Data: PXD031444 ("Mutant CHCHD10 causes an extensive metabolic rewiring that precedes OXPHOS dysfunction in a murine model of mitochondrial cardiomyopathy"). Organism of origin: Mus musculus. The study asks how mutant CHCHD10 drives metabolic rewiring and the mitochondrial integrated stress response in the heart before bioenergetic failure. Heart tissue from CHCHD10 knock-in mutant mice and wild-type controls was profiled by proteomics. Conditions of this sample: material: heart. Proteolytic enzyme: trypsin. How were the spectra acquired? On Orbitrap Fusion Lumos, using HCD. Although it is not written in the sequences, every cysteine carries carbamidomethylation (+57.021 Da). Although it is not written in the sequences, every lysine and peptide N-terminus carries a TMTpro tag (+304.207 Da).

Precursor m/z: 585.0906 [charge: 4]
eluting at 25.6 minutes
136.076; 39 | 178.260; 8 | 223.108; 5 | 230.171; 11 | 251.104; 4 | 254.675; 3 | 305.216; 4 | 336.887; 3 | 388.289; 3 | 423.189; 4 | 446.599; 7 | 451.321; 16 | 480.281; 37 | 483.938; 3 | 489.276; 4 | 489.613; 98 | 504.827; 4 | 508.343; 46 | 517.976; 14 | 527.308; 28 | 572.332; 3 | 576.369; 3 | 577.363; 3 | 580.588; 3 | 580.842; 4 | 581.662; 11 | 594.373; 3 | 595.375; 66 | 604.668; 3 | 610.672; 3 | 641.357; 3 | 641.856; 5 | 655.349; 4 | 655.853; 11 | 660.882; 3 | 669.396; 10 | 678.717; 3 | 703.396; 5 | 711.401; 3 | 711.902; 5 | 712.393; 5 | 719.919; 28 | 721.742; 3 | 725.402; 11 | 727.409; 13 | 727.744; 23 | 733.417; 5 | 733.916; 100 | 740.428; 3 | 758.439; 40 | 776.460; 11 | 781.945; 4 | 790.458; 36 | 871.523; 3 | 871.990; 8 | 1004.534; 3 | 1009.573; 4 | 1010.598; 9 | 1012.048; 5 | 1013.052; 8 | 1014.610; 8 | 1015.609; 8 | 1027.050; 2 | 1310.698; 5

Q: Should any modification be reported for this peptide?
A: No, none to report.

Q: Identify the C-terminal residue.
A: Lysine (K)

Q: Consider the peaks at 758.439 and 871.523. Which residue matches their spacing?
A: The distance between the peaks is 113.084, which fits the residue mass of leucine or isoleucine (L/I), 113.084.

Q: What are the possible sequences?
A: KRDNTNEIYSGK
P(correct): 0.99

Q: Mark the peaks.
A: 136.08 = Y immonium, 223.11 = internal YS-CO, 251.10 = internal YS, 254.68 = y2++, 305.22 = cleaved tag, 336.89 = b3+++, 446.60 = b6+++, 451.32 = y1, 489.61 = b7+++, 504.83 = b3++, 508.34 = y2, 527.31 = b8+++, 577.36 = y3-H2O, 580.59 = parent-H2O++++, 580.84 = parent-H2O++++ isotope, 581.66 = b9+++, 595.38 = y3, 610.67 = b10+++, 660.88 = b6-NH3++, 669.40 = b6++, 725.40 = b7-NH3++, 733.92 = b7++, 740.43 = y4-H2O, 758.44 = y4, 781.95 = b8-NH3++, 790.46 = b8++, 871.52 = y5, 871.99 = b9++

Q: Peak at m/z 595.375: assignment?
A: The ion y3 accounts for m/z 595.375: the last 3 residues (SGK), charge 1+.

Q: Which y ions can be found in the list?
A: y1, y2, y3, y4 and y5.